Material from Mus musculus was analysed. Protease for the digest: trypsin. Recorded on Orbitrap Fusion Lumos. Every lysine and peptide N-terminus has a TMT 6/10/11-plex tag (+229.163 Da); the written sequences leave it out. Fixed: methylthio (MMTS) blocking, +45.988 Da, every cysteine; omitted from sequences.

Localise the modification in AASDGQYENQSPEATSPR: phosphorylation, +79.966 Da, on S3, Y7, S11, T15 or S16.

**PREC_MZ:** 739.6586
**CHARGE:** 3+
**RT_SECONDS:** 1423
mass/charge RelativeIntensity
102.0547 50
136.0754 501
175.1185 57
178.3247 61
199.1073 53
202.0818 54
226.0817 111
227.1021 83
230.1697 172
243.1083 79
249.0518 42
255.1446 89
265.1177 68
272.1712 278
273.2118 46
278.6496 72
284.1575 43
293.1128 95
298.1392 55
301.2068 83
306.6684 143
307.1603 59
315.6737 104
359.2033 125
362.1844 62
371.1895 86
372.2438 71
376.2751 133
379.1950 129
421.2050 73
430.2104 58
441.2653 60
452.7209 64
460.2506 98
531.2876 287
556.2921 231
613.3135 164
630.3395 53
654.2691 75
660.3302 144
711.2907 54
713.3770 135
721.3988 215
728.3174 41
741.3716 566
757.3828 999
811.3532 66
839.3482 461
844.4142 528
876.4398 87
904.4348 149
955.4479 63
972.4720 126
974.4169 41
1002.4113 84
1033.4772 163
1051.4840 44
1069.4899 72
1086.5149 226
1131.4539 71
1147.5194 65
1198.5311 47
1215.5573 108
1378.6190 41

S3 bears the modification, and the peptide is AAS[Phospho]DGQYENQSPEATSPR. It is S3, and not Y7, that fits b4 at 654.2691, b5 at 711.2907 and b6 at 839.3482. The observation of b6 at 839.3482, y8 at 844.4142 and y10 at 1086.5149 is consistent with S3 and inconsistent with S11. Checked against y7 at 757.3828, b6 at 839.3482 and y8 at 844.4142: S3 fits, no fit for T15.

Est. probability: 0.99
Peak identities: 102.0547 immonium E, 136.0754 immonium Y, 175.1185 y1, 199.1073 int. PE-CO, 227.1021 int. PE, 230.1697 tag ion, 243.1083 int. NQ, 255.1446 y2-NH3, 265.1177 int. YE-CO, 272.1712 y2, 273.2118 a1, 293.1128 int. YE, 298.1392 int. PEA, 301.2068 b1, 359.2033 y3, 372.2438 b2, 379.1950 y7++, 441.2653 b3-H3PO4, 460.2506 y4, 531.2876 y5, 556.2921 b4-H3PO4, 613.3135 b5-H3PO4, 654.2691 b4, 660.3302 y6, 711.2907 b5, 741.3716 b6-H3PO4, 757.3828 y7, 811.3532 a6, 839.3482 b6, 844.4142 y8, 904.4348 b7-H3PO4, 955.4479 y9-NH3, 972.4720 y9, 974.4169 a7, 1002.4113 b7, 1033.4772 b8-H3PO4, 1069.4899 y10-NH3, 1086.5149 y10, 1131.4539 b8, 1147.5194 b9-H3PO4, 1198.5311 y11-NH3, 1215.5573 y11, 1378.6190 y12